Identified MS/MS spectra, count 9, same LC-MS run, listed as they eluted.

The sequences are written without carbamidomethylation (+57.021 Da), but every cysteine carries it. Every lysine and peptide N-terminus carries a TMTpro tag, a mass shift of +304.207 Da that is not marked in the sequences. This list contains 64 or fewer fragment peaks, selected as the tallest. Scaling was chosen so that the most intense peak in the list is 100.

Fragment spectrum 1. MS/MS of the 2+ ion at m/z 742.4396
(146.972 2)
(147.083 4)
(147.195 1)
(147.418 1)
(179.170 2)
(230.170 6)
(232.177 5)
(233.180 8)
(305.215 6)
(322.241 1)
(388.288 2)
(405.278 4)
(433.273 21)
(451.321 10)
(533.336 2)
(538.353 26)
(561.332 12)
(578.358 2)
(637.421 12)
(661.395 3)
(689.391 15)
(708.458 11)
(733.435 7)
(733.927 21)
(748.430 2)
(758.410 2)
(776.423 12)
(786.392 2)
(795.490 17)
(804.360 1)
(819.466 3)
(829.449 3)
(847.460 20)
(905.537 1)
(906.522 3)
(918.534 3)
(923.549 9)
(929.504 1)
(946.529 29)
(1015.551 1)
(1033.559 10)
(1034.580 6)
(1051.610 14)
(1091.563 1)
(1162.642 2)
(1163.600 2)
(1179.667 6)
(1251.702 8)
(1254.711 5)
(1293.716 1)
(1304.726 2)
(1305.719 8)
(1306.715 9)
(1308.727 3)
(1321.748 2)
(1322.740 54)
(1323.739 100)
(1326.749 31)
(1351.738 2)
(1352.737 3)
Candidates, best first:
* QQQSAVSK - very high
Mods: only the fixed ones
Theoretical neutral mass: 1482.8651 Da
Protein match: Syndetin (Vps50, Q8CI71)
Residues: 95-102
Stretches of unproven order: none
Fragment ions:
305.215 → cleaved tag
405.278 → a1+
433.273 → b1+
451.321 → y1+
533.336 → a2+
538.353 → y2+
561.332 → b2+
637.421 → y3+
661.395 → a3+
689.391 → b3+
708.458 → y4+
733.435 → precursor-H2O++
733.927 → precursor-NH3++
748.430 → a4+
758.410 → b4-H2O+
776.423 → b4+
795.490 → y5+
819.466 → a5+
829.449 → b5-H2O+
847.460 → b5+
905.537 → y6-H2O+
906.522 → y6-NH3+
918.534 → a6+
923.549 → y6+
929.504 → b6-NH3+
946.529 → b6+
1015.551 → b7-H2O+
1033.559 → b7+
1034.580 → y7-NH3+
1051.610 → y7+

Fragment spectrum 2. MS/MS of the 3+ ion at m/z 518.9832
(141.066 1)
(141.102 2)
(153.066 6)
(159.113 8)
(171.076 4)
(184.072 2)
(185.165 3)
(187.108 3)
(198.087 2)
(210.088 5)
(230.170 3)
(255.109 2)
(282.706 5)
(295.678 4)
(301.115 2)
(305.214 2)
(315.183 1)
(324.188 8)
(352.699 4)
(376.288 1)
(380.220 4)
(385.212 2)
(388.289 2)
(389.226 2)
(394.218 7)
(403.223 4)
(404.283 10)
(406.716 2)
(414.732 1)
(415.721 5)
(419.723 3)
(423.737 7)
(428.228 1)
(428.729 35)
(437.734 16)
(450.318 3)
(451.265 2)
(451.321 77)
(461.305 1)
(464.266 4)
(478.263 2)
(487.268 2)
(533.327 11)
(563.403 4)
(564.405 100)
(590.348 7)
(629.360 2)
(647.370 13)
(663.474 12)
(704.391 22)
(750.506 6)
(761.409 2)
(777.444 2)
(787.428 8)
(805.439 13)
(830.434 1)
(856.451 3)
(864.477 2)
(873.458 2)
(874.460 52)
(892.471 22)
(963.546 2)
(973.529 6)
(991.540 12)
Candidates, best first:
* VEGGGTSVIK - very high
Mods: only the fixed ones
Theoretical neutral mass: 1553.9274 Da
Protein match: Syndecan-1 (Sdc1, P18828)
Residues: 181-190
Stretches of unproven order: none
Fragment ions:
159.113 → int(SV-CO)
187.108 → int(SV)
282.706 → y2++
301.115 → int(EGGG)
305.214 → cleaved tag
376.288 → a1+
404.283 → b1+
451.321 → y1+
533.327 → b2+
564.405 → y2+
590.348 → b3+
629.360 → b4-H2O+
647.370 → b4+
663.474 → y3+
704.391 → b5+
750.506 → y4+
777.444 → a6+
787.428 → b6-H2O+
805.439 → b6+
864.477 → a7+
874.460 → b7-H2O+
892.471 → b7+
963.546 → a8+
973.529 → b8-H2O+
991.540 → b8+

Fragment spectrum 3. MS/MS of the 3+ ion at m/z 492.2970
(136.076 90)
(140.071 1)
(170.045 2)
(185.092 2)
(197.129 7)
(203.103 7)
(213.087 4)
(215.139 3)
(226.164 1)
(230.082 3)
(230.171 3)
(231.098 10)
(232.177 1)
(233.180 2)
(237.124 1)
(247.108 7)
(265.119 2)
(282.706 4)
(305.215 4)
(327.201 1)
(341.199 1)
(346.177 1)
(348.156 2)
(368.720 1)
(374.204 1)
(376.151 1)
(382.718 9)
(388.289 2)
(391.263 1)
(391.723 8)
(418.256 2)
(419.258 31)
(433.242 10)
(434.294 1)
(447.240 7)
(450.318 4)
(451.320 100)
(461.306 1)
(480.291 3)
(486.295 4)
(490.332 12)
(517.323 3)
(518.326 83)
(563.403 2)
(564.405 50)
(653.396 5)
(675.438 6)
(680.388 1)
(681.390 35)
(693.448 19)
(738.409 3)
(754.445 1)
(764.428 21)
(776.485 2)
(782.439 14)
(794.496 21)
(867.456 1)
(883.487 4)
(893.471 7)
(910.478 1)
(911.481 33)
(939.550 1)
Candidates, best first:
* NVYTEIK - very high
Mods: only the fixed ones
Theoretical neutral mass: 1473.8688 Da
Stretches of unproven order: none
Fragment ions:
136.076 → Y immonium
203.103 → int(TE-CO)
213.087 → int(TE-H2O)
226.164 → y1++
231.098 → int(TE)
237.124 → int(YT-CO)
247.108 → int(YT-H2O)
265.119 → int(YT)
282.706 → y2++
305.215 → cleaved tag
391.263 → a1+
419.258 → b1+
434.294 → y1-NH3+
451.320 → y1+
486.295 → precursor-H2O+++
490.332 → a2+
518.326 → b2+
564.405 → y2+
653.396 → a3+
675.438 → y3-H2O+
681.390 → b3+
693.448 → y3+
754.445 → a4+
764.428 → b4-H2O+
776.485 → y4-H2O+
782.439 → b4+
794.496 → y4+
883.487 → a5+
893.471 → b5-H2O+
911.481 → b5+
939.550 → y5-H2O+

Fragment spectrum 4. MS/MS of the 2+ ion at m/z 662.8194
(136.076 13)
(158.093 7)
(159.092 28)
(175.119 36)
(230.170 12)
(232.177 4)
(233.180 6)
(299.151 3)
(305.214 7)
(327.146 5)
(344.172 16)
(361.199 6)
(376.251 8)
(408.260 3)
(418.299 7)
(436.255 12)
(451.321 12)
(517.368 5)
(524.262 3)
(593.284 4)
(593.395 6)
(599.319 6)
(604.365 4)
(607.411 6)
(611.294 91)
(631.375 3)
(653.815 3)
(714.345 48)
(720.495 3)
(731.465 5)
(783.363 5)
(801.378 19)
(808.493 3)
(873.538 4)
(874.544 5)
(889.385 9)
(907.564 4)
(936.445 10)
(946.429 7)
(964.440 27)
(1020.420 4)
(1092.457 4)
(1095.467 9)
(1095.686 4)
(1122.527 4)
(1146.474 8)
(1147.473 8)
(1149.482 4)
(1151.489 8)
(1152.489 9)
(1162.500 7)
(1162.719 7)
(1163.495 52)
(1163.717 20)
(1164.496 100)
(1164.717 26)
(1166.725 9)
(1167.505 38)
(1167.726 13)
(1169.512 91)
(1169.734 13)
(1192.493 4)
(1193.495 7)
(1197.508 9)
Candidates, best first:
* MYDSYWR - very high
Mods: only the fixed ones
Theoretical neutral mass: 1323.6242 Da
Protein match: Sestrin-3 (Sesn3, Q9CYP7)
Residues: 451-457
Stretches of unproven order: none
Fragment ions:
136.076 → Y immonium
158.093 → y1-NH3+
159.092 → W immonium
175.119 → y1+
305.214 → cleaved tag
344.172 → y2-NH3+
361.199 → y2+
408.260 → a1+
436.255 → b1+
524.262 → y3+
593.284 → y4-H2O+
599.319 → b2+
611.294 → y4+
653.815 → precursor-H2O++
714.345 → b3+
783.363 → b4-H2O+
801.378 → b4+
889.385 → y6+
936.445 → a5+
946.429 → b5-H2O+
964.440 → b5+

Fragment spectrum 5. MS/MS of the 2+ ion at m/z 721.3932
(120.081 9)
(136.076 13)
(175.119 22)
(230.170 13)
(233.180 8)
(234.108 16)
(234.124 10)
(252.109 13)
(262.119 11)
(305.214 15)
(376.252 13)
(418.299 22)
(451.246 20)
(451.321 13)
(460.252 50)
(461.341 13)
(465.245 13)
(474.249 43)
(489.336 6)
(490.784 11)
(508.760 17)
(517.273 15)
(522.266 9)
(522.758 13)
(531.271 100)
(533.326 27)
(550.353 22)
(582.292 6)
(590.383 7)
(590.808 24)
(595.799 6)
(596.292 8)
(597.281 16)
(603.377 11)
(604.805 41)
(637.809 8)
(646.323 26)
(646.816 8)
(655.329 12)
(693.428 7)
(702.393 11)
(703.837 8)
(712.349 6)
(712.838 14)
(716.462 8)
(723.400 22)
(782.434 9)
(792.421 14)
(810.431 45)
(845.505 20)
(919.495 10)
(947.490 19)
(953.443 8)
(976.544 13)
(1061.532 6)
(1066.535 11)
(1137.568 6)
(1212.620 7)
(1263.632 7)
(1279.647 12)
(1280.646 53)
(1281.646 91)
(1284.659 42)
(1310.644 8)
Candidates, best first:
* AINIEMYQR - high
Mods: only the fixed ones
Theoretical neutral mass: 1440.7720 Da
Protein match: RUN and FYVE domain-containing protein 2 (Rufy2, Q8R4C2)
Residues: 359-367
Stretches of unproven order: Y7-Q8
Fragment ions:
136.076 → Y immonium
175.119 → y1+
305.214 → cleaved tag
376.252 → b1+
461.341 → a2+
489.336 → b2+
597.281 → y4+
603.377 → b3+
716.462 → b4+
845.505 → b5+
953.443 → y7+
976.544 → b6+
1066.535 → y8+

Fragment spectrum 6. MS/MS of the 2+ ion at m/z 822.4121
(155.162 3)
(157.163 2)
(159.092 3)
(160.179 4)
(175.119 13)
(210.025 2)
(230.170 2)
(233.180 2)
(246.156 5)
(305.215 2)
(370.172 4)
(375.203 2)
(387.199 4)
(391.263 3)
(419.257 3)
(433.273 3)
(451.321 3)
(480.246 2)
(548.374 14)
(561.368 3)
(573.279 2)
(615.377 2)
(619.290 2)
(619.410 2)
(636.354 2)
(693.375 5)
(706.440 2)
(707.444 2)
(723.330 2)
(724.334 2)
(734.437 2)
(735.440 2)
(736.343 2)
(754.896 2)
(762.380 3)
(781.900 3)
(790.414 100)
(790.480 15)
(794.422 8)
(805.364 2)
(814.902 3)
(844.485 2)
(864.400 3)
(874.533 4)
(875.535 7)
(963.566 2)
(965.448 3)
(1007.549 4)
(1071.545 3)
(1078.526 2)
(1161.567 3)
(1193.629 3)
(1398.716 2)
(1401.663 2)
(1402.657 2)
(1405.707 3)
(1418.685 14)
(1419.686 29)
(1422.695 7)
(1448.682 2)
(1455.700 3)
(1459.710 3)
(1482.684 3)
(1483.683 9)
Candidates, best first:
* NM[Oxidation]ITQYWPDR - high
Mods: oxidation on M2
Theoretical neutral mass: 1642.8098 Da
Protein match: Importin-7 (Ipo7, Q9EPL8)
Residues: 62-71
Stretches of unproven order: P8-D9
Fragment ions:
159.092 → W immonium
175.119 → y1+
305.215 → cleaved tag
370.172 → y3-NH3+
387.199 → y3+
391.263 → a1+
419.257 → b1+
573.279 → y4+
615.377 → b3-CH4SO+
736.343 → y5+
790.414 → precursor-CH4SO++
844.485 → b5-CH4SO+
864.400 → y6+
965.448 → y7+
1007.549 → b6-CH4SO+
1071.545 → b6+
1078.526 → y8+
1161.567 → y9-CH4SO+
1193.629 → b7-CH4SO+
1405.707 → b9-CH4SO+

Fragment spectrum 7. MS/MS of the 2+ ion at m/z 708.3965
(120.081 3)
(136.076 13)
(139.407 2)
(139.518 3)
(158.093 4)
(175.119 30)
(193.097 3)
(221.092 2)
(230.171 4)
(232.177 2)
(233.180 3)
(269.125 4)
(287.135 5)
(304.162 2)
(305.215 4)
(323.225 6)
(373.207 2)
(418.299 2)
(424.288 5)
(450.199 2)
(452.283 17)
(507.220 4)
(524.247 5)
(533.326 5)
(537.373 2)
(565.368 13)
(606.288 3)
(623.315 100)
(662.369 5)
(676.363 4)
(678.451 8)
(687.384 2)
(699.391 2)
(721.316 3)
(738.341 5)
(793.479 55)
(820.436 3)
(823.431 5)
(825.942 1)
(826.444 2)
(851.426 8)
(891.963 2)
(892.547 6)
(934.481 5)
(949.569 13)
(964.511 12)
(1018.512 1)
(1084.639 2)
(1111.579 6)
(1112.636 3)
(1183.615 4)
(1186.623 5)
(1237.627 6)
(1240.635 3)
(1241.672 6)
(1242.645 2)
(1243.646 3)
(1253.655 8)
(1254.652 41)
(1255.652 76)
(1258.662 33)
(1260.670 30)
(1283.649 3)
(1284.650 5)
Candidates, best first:
* FIIDVGYER - very high
Mods: only the fixed ones
Theoretical neutral mass: 1414.7781 Da
Protein match: Actin-related protein 3B (Actr3b, Q641P0)
Residues: 267-275
Stretches of unproven order: none
Fragment ions:
120.081 → F immonium
136.076 → Y immonium
158.093 → y1-NH3+
175.119 → y1+
193.097 → int(GY-CO)
221.092 → int(GY)
287.135 → y2-NH3+
304.162 → y2+
305.215 → cleaved tag
424.288 → a1+
450.199 → y3-NH3+
452.283 → b1+
507.220 → y4-NH3+
524.247 → y4+
537.373 → a2+
565.368 → b2+
606.288 → y5-NH3+
623.315 → y5+
678.451 → b3+
699.391 → precursor-H2O++
721.316 → y6-NH3+
738.341 → y6+
793.479 → b4+
851.426 → y7+
892.547 → b5+
949.569 → b6+
964.511 → y8+
1084.639 → a7+
1112.636 → b7+
1241.672 → b8+

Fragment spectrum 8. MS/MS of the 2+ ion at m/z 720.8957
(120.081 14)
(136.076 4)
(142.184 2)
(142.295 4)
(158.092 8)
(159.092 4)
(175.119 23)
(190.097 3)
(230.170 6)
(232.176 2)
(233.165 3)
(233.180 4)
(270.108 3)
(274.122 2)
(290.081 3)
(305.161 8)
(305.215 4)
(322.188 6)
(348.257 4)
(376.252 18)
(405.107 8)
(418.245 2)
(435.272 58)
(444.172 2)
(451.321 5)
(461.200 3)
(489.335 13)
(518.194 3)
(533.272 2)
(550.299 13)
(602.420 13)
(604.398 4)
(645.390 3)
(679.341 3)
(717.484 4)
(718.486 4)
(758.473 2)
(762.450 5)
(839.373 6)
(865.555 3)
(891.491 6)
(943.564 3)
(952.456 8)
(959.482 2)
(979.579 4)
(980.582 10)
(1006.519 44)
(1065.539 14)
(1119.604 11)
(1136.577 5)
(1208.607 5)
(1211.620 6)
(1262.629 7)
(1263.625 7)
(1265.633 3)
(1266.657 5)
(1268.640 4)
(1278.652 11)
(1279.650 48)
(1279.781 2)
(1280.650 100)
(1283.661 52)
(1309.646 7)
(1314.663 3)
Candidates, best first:
* ALLCEDLFR - very high
Mods: only the fixed ones
Theoretical neutral mass: 1439.7767 Da
Protein match: Fatty-acid amide hydrolase 1 (Faah, O08914)
Residues: 296-304
Stretches of unproven order: none
Fragment ions:
120.081 → F immonium
158.092 → y1-NH3+
175.119 → y1+
274.122 → int(LC)
290.081 → int(CE)
305.161 → y2-NH3+
305.215 → cleaved tag
322.188 → y2+
348.257 → a1+
376.252 → b1+
405.107 → int(CED)
418.245 → y3-NH3+
435.272 → y3+
489.335 → b2+
518.194 → int(LCED)
533.272 → y8++
550.299 → y4+
602.420 → b3+
679.341 → y5+
762.450 → b4+
839.373 → y6+
891.491 → b5+
952.456 → y7+
1006.519 → b6+
1065.539 → y8+
1119.604 → b7+

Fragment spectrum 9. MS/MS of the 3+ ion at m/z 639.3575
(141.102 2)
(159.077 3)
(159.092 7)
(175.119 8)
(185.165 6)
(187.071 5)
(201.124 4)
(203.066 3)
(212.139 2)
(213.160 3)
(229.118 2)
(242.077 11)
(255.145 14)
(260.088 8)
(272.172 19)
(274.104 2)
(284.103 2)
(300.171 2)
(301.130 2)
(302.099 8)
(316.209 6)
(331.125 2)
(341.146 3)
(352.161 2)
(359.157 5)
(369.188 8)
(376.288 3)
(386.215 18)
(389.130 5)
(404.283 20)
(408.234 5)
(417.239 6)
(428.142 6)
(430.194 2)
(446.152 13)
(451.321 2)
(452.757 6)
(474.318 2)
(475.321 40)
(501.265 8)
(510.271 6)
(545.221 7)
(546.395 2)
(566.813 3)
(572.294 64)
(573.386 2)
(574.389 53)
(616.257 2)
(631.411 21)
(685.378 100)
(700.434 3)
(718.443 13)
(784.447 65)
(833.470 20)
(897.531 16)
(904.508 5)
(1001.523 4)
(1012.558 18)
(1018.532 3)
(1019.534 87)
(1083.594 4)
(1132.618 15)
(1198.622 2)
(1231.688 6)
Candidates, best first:
* VAVGSDADLVIWNPR - very high
Mods: only the fixed ones
Theoretical neutral mass: 1915.0488 Da
Protein match: Dihydropyrimidinase-related protein 4 (Dpysl4, O35098)
Residues: 401-415
Stretches of unproven order: none
Fragment ions:
159.077 → int(DA-CO)
159.092 → W immonium
175.119 → y1+
185.165 → int(LV-CO)
187.071 → int(DA)
201.124 → int(DL-CO)
203.066 → int(SD)
213.160 → int(LV)
229.118 → int(DL)
242.077 → int(GSD-H2O)
255.145 → y2-NH3+
260.088 → int(GSD)
272.172 → y2+
274.104 → int(SDA)
300.171 → int(IW)
301.130 → int(WN)
302.099 → int(DAD)
331.125 → int(GSDA)
359.157 → int(VGSD)
369.188 → y3-NH3+
376.288 → a1+
386.215 → y3+
389.130 → int(SDAD)
404.283 → b1+
475.321 → b2+
546.395 → a3+
572.294 → y4+
574.389 → b3+
631.411 → b4+
685.378 → y5+
700.434 → b5-H2O+
718.443 → b5+
784.447 → y6+
833.470 → b6+
897.531 → y7+
904.508 → b7+
1001.523 → b8-H2O+
1012.558 → y8+
1019.534 → b8+
1083.594 → y9+
1132.618 → b9+
1198.622 → y10+
1231.688 → b10+

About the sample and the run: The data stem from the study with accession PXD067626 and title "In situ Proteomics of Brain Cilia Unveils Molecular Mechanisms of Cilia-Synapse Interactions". The origin of the sample is Mus musculus. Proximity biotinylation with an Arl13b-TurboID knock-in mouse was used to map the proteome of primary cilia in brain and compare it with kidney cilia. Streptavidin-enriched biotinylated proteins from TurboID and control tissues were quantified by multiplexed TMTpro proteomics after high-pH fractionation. Sample conditions: extract: streptavidin-enriched biotinylated proteins; fraction: fraction 6. Protein cleavage by trypsin. These are HCD spectra.